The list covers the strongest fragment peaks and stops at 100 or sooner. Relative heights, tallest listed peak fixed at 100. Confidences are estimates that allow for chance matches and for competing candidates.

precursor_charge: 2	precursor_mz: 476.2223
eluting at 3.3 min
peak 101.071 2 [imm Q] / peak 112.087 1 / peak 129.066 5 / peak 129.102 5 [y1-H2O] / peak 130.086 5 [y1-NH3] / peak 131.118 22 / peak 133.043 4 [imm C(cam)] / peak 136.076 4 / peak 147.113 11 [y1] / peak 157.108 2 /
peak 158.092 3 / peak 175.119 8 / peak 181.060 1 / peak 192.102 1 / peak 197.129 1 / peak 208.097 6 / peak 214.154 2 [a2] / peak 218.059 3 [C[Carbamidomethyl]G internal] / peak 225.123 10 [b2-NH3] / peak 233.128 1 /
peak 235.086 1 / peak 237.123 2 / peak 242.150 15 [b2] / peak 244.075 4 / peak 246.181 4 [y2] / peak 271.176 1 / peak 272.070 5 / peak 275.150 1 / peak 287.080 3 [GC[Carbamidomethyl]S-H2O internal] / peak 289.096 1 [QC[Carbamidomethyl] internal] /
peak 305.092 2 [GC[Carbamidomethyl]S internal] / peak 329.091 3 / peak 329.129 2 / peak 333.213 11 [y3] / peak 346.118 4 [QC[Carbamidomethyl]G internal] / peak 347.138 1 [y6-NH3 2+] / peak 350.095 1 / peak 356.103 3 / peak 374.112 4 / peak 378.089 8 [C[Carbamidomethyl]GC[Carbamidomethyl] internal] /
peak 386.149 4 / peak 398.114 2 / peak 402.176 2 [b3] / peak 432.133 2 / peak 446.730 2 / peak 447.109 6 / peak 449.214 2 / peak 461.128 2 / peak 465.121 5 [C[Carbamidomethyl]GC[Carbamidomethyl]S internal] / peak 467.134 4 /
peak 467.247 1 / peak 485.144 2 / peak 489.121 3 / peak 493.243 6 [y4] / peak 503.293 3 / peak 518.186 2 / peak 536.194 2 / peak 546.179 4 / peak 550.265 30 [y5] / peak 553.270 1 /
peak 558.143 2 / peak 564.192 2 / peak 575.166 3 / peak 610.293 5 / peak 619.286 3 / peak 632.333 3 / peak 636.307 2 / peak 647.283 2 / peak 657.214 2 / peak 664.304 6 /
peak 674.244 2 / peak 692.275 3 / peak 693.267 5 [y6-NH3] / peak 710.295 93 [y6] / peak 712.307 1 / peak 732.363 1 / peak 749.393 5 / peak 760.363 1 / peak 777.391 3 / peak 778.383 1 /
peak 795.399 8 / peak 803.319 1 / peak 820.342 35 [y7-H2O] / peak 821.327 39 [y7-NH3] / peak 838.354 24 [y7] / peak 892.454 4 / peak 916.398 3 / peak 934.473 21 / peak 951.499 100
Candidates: {"IQC[Carbamidomethyl]GC[Carbamidomethyl]SVK": "almost certain, 99%"}
Modifications: carbamidomethylation on C3 and carbamidomethylation on C5
Formula: C37H66N12O13S2
Calculated monoisotopic mass: 950.4314 Da
Intensity explained: 52%
Cleavages seen: 7 of 7
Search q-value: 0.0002

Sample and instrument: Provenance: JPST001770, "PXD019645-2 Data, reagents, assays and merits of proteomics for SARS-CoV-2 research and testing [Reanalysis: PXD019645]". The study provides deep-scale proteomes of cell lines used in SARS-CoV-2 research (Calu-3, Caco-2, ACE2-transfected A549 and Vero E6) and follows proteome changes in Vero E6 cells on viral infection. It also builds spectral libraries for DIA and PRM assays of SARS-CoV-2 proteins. enzyme=trypsin. MS/MS acquired on Orbitrap Fusion Lumos.